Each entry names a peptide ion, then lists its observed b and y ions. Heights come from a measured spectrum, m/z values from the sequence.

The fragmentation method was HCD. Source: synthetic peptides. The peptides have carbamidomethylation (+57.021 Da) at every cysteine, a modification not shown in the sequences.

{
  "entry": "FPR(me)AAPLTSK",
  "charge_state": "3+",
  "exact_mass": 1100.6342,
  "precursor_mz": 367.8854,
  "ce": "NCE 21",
  "Mz": [147.1128,234.1448,243.6448,273.1683,279.1634,327.6897,335.1925,384.2318,429.2638,448.2766,477.7902,486.2823,545.3293,557.3195,767.4563],
  "height": [300,500,200,2700,1600,1400,1500,100,500,900,10000,200,2400,2300,200],
  "assignment": ["y1","y2","b4++","y5++","b5++","b6++","y3","b7++","y8++","y4","y9++","b4","y5","b5","b7"]
}

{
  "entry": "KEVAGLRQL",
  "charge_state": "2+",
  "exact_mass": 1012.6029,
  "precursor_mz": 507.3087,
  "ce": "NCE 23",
  "Mz": [132.1019,258.1448,260.1605,357.2133,377.7321,416.2616,428.2504,441.7614,443.2613,485.2718,529.3456,586.3671,598.3559,657.4042,754.4570,756.4727,885.5153],
  "height": [286,2143,571,3999,143,1143,2713,2429,286,286,857,5143,571,6283,428,9714,10000],
  "assignment": ["y1","b2","y2","b3","b7++","y3","b4","b8++","y8++","b5","y4","y5","b6","y6","b7","y7","y8"]
}

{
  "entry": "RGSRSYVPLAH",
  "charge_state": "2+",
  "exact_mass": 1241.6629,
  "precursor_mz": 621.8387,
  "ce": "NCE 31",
  "Mz": [156.0768,214.1299,227.1139,301.1619,340.1979,403.7170,437.2507,452.2434,457.2630,508.7854,544.2950,699.3824,707.3583,786.4145,806.4268,1016.5636,1029.5476,1086.5691,1087.6007],
  "height": [10000,100,3301,200,200,700,4199,600,400,2700,7798,200,300,300,1300,600,300,700,2400],
  "assignment": ["y1","b2","y2","b3","y3","b7++","y4","b8++","b4","b9++","b5","y6","b6","y7","b7","b9","y9","y10","b10"]
}

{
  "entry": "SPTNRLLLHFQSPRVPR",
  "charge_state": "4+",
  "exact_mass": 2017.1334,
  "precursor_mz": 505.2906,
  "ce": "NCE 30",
  "Mz": [185.0921,335.1876,375.2088,391.7296,412.9035,420.2459,448.2716,493.7802,516.8011,562.3096,578.3409,612.0234,615.3478,618.8516,644.3744,669.3679,675.3937,782.4519,895.5359],
  "height": [909,454,4546,909,909,909,454,7271,909,7729,1818,10000,454,3181,3181,909,454,909,909],
  "assignment": ["b2","b6++","y9+++","b7++","y10+++","y7++","b8++","y8++","b9++","y9++","y14+++","y15+++","b16+++","y10++","y16+++","b6","y11++","b7","b8"]
}

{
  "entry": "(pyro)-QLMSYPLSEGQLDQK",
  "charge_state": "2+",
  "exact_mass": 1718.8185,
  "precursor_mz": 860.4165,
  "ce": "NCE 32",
  "Mz": [147.1128,225.1234,275.1714,356.1638,390.1983,409.2061,443.1959,503.2824,557.7906,606.2592,631.3409,639.3223,688.3624,817.4050,904.4371,1017.5211,1114.5739],
  "height": [900,400,1700,5498,1500,700,2300,1500,1500,300,600,300,2700,1200,4199,1200,10000],
  "assignment": ["y1","b2","y2","b3","y3","y7++","b4","y4","y10++","b5","y5","y11++","y6","y7","y8","y9","y10"]
}

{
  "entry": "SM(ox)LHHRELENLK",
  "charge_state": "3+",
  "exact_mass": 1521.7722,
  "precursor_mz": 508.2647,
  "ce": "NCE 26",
  "Mz": [147.1128,235.0747,260.1969,348.1588,374.2398,389.6925,451.2587,454.2138,485.2177,519.7881,575.2771,588.3176,622.2766,632.2986,644.8597,688.8406,718.3774,745.4091,1038.5691],
  "height": [2200,2000,200,200,500,500,1600,100,1200,6001,1100,6299,200,7402,10000,3501,300,500,200],
  "assignment": ["y1","b2","y2","b3","y3","b6++","y7++","b7++","b4","y8++","b9++","y9++","b5","b10++","y10++","b11++","y11++","y6","y8"]
}

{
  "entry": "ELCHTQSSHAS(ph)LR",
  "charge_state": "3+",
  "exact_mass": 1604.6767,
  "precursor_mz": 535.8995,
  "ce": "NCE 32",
  "Mz": [175.1190,243.1339,288.2030,332.1523,375.6684,403.1646,526.2385,533.7375,641.2712,663.2974,682.2823,837.3615],
  "height": [9199,3601,10000,6499,1899,1000,1300,4399,1801,2100,3799,2300],
  "assignment": ["y1","b2","y2","y5++","y6++","b3","y4","y9++","b5","y5","y11++","y7"]
}

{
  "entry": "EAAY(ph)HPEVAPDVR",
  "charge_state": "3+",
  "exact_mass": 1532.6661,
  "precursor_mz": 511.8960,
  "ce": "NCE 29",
  "Mz": [175.1190,201.0870,243.6372,274.1874,279.1557,389.2143,441.7376,486.2671,510.2671,557.3042,631.7819,656.3726,667.3005,702.8190,785.4152,882.4680,1048.4136],
  "height": [600,200,3301,10000,600,800,800,5698,500,2100,1700,1000,3799,700,500,2100,100],
  "assignment": ["y1","b2","y4++","y2","y5++","y3","y8++","y4","y9++","y5","y10++","y6","y11++","y12++","y7","y8","b9"]
}

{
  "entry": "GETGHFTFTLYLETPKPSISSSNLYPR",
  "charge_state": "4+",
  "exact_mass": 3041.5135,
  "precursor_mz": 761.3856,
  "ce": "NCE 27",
  "Mz": [175.1190,187.0713,272.1717,274.6632,288.1190,331.6847,375.2007,435.2350,462.2327,482.1994,489.7194,518.7747,546.2615,548.3191,610.8171,627.7931,629.2678,662.3621,674.8646,684.3351,723.3910,730.3155,748.8564,749.3940,773.9149,799.3803,836.4261,838.4361,870.1025,877.3839,894.9781,923.4581,924.4570,976.5098,978.4316,1003.9965,1033.0519,1060.5386,1091.5156,1104.0546,1147.5706,1191.0867,1220.6270,1248.1080,1254.5790,1367.6631,1496.7056,1597.7533],
  "height": [1500,200,5498,200,300,400,900,10000,300,600,800,300,1899,5698,800,2200,900,5098,700,1200,2600,800,600,3999,2500,600,3201,3999,500,1200,4299,3301,2300,3000,3000,3101,400,2400,6099,1300,300,500,2400,600,3799,1100,1200,1400],
  "assignment": ["y1","b2","y2","y4++","b3","y5++","y6++","y3","y8++","b5","b9++","y9++","b10++","y4","y11++","b11++","b6","y5","y12++","b12++","y13++","b7","b13++","y6","y14++","b14++","y7","y15++","b24+++","b8","y16++","y8","b25+++","y17++","b9","b18++","y18++","b19++","b10","b20++","b21++","b22++","y11","b23++","b11","b12","b13","b14"]
}

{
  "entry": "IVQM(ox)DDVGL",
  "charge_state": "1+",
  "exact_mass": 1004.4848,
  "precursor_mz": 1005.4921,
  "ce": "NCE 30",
  "Mz": [213.1598,341.2183,488.2537,603.2807,665.2811,718.3076,793.3397,817.3760,874.3975],
  "height": [2800,9902,4900,3101,1100,10000,2000,3101,1400],
  "assignment": ["b2","b3","b4","b5","y6","b6","y7","b7","b8"]
}

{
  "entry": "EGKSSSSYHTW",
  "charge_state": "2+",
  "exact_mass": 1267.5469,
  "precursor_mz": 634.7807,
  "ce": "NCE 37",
  "Mz": [205.0972,306.1448,315.1663,402.1983,443.2037,482.2120,532.7358,606.2671,693.2991,780.3311,826.3577,867.3632,954.3952,963.4166],
  "height": [9868,10000,1200,2666,6802,1200,1200,667,800,3201,2134,2534,4800,933],
  "assignment": ["y1","y2","b3","b4","y3","b9++","b10++","y4","y5","y6","b8","y7","y8","b9"]
}

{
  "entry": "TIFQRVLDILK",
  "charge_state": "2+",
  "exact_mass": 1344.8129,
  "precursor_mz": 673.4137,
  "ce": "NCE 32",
  "Mz": [147.1128,215.1390,260.1969,362.2074,373.2809,487.2769,488.3079,492.8137,543.8190,566.3478,601.3920,622.8899,646.3671,700.4603,745.4355,856.5615,858.5196,973.5466,984.6201,1086.6306,1131.6885,1199.7147],
  "height": [4600,1600,3401,100,2500,1300,700,100,200,1100,200,300,500,200,400,200,800,10000,400,4700,1700,2900],
  "assignment": ["y1","b2","y2","b3","y3","b8++","y4","y8++","b9++","y9++","y5","y10++","b5","y6","b6","y7","b7","b8","y8","b9","y9","b10"]
}

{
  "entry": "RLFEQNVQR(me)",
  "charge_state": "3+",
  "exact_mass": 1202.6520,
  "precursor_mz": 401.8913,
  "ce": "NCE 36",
  "Mz": [189.1346,270.1924,317.1932,416.2616,417.2609,530.3045,546.3035,658.3631,674.3621,788.4050],
  "height": [7998,7798,10000,5400,9600,4099,7900,600,2700,2100],
  "assignment": ["y1","b2","y2","y3","b3","y4","b4","y5","b5","b6"]
}